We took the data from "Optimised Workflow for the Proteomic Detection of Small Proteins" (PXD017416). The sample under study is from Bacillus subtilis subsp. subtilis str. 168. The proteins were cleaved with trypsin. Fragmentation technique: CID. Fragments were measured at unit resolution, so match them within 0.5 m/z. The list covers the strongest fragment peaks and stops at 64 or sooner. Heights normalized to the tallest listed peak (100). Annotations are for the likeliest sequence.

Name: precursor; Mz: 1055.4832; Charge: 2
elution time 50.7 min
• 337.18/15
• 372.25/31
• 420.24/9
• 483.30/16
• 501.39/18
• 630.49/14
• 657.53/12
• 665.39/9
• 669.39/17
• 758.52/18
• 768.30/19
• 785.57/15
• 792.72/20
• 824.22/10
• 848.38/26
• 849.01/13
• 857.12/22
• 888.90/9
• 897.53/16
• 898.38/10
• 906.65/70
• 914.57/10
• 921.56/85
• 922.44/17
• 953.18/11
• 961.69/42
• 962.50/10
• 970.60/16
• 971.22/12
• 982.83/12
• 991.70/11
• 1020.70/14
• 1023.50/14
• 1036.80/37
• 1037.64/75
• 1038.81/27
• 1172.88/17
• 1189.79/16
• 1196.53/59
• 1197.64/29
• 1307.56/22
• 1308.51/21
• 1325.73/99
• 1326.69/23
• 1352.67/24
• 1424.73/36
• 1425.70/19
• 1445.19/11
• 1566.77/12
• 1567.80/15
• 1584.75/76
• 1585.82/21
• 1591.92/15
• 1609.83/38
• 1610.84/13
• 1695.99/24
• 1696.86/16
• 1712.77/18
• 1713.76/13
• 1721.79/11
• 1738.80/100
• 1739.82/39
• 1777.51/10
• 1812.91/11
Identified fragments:
| m/z | ion |
|---|---|
| 372.25 | y3+ +PQK |
| 501.39 | y4+ +E |
| 630.49 | y5+ +E |
| 758.52 | y6+ +K |
| 921.56 | y7+ +Y |
| 1036.80 | y8+ +D |
| 1196.53 | y9+ +C(+57.02) |
| 1325.73 | y10+ +E |
| 1424.73 | y11+ +V |
| 1584.75 | y12+ +C(+57.02) |
| 1712.77 | y13+ +Q |
| 857.12 | y13++ |
| 906.65 | y14++ +V |
| 970.60 | y15++ +Q |
| 785.57 | b7+ |
| 914.57 | b8+ +E |
| 1352.67 | b11+ +C(+57.02)DY |
| 1609.83 | b13+ +KE |
| 1738.80 | b14+ +E |
| 483.30 | y4-H2O+ |
| 1566.77 | y12-H2O+ |
| 1567.80 | y12-NH3+ |
| 961.69 | y15-H2O++ |
| 669.39 | b6-NH3+ |
| 897.53 | b8-NH3+ |
| 1721.79 | b14-NH3+ |
| 898.38 | b8-NH3+ isotope |
| 922.44 | y7+ isotope |
| 1197.64 | y9+ isotope |
| 1326.69 | y10+ isotope |
| 1425.70 | y11+ isotope |
| 1585.82 | y12+ isotope |
| 1610.84 | b13+ isotope |
| 1713.76 | y13+ isotope |
| 1739.82 | b14+ isotope |
Best hit: GIQVQC(+57.02)VEC(+57.02)DYKEEPQK [0.99]
PTMs: carbamidomethylation on C6 and carbamidomethylation on C9; Formula: C88H140N24O32S2; Theoretical neutral mass: 2108.9507 Da; Intensity explained: 69%; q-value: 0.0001; Order not fixed by the main ion series: G1-I2, P15-K17